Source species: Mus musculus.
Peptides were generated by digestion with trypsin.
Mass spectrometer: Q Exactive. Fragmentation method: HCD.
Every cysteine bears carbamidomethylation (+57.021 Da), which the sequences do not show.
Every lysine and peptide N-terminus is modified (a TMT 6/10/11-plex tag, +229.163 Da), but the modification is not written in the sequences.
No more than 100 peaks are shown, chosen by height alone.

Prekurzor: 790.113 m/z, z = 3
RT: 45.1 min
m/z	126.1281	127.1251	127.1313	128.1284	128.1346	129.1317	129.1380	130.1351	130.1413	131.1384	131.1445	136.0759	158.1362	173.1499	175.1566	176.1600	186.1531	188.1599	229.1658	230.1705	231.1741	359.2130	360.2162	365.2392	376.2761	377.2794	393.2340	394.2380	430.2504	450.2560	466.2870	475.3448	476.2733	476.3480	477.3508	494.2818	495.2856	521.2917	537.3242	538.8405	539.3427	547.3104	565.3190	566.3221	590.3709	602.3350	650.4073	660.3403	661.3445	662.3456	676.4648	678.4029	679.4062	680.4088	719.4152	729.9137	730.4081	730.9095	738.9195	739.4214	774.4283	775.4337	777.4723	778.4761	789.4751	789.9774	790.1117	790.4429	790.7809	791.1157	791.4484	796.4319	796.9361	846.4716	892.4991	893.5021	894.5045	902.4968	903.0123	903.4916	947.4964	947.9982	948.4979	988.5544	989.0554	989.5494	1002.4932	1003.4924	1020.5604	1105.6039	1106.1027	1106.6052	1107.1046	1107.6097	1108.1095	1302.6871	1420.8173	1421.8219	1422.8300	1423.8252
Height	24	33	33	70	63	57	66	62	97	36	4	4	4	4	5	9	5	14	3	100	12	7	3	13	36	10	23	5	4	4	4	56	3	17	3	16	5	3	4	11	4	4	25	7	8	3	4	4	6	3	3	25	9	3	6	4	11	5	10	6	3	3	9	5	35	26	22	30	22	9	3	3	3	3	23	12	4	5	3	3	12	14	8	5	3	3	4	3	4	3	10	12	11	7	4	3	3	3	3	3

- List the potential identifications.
    YTALVDQE(me)EKEDVK 0.85

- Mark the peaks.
  126.1281: reporter ion
127.1251: reporter ion
127.1313: reporter ion
128.1284: reporter ion
128.1346: reporter ion
129.1317: reporter ion
129.1380: reporter ion
130.1351: reporter ion
130.1413: reporter ion
131.1384: reporter ion
131.1445: reporter ion
136.0759: imm(Y)
230.1705: whole tag
231.1741: whole tag isotope
365.2392: a1
376.2761: y1
377.2794: y1 isotope
393.2340: b1
394.2380: b1 isotope
466.2870: a2
475.3448: y2
476.2733: b2-H2O
476.3480: y2 isotope
477.3508: y2 2nd isotope
494.2818: b2
495.2856: b2 isotope
537.3242: a3
538.8405: y5^2
539.3427: y5^2 isotope
547.3104: b3-H2O
565.3190: b3
566.3221: b3 isotope
590.3709: y3
602.3350: int(KED)
650.4073: a4
678.4029: b4
679.4062: b4 isotope
680.4088: b4 2nd isotope
719.4152: y4
729.9137: y8-H2O^2
730.4081: y8-NH3^2
730.9095: y8-NH3^2 isotope
738.9195: y8^2
739.4214: y8^2 isotope
777.4723: b5
778.4761: b5 isotope
790.1117: precursor^3
790.4429: precursor^3 isotope
790.7809: precursor^3 2nd isotope
791.1157: precursor^3 3rd isotope
796.4319: y9^2
796.9361: y9^2 isotope
892.4991: b6
893.5021: b6 isotope
894.5045: b6 2nd isotope
947.4964: b12^2
947.9982: b12^2 isotope
948.4979: b12^2 2nd isotope
988.5544: y13^2
989.0554: y13^2 isotope
989.5494: y13^2 2nd isotope
1020.5604: b7

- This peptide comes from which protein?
  ATP synthase peripheral stalk subunit d, mitochondrial (Atp5pd, Q9DCX2), residues 86 to 99.

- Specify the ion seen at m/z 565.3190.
  For m/z 565.3190, the assignment is b3: the first 3 residues (YTA), charge 1+.